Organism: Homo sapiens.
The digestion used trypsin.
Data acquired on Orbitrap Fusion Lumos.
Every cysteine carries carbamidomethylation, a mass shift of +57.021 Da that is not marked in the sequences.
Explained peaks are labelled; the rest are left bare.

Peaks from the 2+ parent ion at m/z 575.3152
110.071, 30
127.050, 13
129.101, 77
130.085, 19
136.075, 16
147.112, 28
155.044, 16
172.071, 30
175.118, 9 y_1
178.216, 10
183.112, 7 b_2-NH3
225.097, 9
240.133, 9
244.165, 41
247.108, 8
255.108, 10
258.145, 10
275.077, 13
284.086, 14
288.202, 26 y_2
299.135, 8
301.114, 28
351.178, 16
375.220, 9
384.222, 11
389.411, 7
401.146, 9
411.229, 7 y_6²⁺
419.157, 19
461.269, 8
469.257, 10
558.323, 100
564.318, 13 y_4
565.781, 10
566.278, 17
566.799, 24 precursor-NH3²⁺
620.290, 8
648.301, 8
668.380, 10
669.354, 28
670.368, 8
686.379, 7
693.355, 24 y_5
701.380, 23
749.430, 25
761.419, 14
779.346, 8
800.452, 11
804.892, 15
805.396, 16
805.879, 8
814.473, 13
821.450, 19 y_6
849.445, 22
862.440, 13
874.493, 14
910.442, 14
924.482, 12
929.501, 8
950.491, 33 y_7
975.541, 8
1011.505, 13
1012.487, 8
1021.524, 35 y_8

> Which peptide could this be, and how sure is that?
  KAEKEFELR (very strong)